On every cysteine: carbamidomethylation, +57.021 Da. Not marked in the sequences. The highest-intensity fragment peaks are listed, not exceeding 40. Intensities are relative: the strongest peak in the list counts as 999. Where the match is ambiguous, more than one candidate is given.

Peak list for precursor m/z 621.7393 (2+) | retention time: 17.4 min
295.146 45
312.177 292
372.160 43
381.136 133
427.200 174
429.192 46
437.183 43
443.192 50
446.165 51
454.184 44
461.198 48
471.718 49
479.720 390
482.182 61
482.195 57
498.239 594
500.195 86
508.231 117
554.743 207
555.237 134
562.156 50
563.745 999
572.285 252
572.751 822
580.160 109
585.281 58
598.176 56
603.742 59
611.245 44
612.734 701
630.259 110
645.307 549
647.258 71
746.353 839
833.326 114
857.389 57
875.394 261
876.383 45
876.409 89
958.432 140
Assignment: EGT[Phospho]ETFADHR
ID confidence: 99%
Chemical formula: C48H72N15O22P
Calculated monoisotopic mass: 1241.4714 Da
Precursor neutral mass: 1241.464 Da
Residues the ladder does not order: E1-T3, H9-R10
Marked peaks: {"295.146": "y2-17", "312.177": "y2", "427.200": "y3", "429.192": "y7-18^2", "479.720": "y8-98^2", "498.239": "y4", "500.195": "b5-98", "508.231": "y9-98^2", "572.751": "precursor-98^2", "580.160": "b5-18", "598.176": "b5", "612.734": "precursor-18^2", "645.307": "y5", "647.258": "b6-98", "746.353": "y6", "833.326": "b8-98", "857.389": "y7-18", "875.394": "y7", "958.432": "y8-98"}

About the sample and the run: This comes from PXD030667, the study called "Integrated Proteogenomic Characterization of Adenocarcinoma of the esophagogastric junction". The origin of the sample is Homo sapiens. Cleaved with trypsin. The measurements were made on autoflex.